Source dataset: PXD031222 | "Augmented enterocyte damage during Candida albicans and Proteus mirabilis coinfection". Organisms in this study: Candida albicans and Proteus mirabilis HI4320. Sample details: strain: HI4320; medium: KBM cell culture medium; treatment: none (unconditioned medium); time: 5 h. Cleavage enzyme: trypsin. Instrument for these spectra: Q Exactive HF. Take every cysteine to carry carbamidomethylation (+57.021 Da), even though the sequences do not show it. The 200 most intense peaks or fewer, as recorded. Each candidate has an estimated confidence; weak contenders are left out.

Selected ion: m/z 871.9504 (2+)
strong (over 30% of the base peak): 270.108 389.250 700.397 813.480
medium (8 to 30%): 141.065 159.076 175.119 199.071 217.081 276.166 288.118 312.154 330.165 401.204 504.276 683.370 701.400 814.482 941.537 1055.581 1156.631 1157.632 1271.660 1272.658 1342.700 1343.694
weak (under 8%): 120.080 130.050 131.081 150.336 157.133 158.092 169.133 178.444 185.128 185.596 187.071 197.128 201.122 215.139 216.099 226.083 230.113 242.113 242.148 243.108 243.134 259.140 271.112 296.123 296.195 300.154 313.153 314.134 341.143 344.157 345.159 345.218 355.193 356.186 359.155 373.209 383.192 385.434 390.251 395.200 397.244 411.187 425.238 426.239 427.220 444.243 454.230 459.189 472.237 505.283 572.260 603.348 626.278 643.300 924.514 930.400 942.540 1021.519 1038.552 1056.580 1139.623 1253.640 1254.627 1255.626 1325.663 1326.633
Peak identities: y1 (175.12); y2 (276.17); y3 (389.25); y4 (504.28); y5 (603.35); y6 (700.40); y7 (813.48); y8 (941.54); y9 (1055.58); y10 (1156.63); y11 (1271.66); y12 (1342.70); b2 (159.08); b3 (288.12); b4 (401.20); b5 (472.24); y1-NH3 (158.09); y2-NH3 (259.14); y6-NH3 (683.37); y8-NH3 (924.51); y9-NH3 (1038.55); y11-H2O (1253.64); y11-NH3 (1254.63); y12-NH3 (1325.66); b2-H2O (141.07); b3-H2O (270.11); b4-H2O (383.19); b5-H2O (454.23); a2 (131.08); a4 (373.21); a5 (444.24); internal LA-CO (157.13); internal PV-CO (169.13); internal LA (185.13); internal AD (187.07); internal PV (197.13); internal SE-H2O (199.07); internal IT (215.14); internal TN (216.10); internal SE (217.08); internal QL (242.15); internal NQ (243.11); internal EL (243.13); internal LAD (300.15); internal PVD (312.15); internal SEL (330.17); internal TNQ (344.16); internal LPVD (425.24); b3-H2O isotope (271.11); y3 isotope (390.25); internal LPVD isotope (426.24); y4 isotope (505.28); y6 isotope (701.40); y7 isotope (814.48); y8 isotope (942.54); y9 isotope (1056.58); y10 isotope (1157.63); y11-NH3 isotope (1255.63); y11 isotope (1272.66); y12 isotope (1343.69)
Suggested sequence: ASELADTNQLPVDITR
How sure: 99%
Formula: C73H123N21O28
Calculated monoisotopic mass: 1741.8846 Da
Mass error: +0.9 ppm
Share of listed intensity explained: 88%
Backbone bonds with an ion: 14 of 15
Source protein: Porphyrin biosynthesis protein (hemY, B4F1X0)
Location: 144-159
Protein's organism: Proteus mirabilis
Precursor neutral mass: 1741.886 Da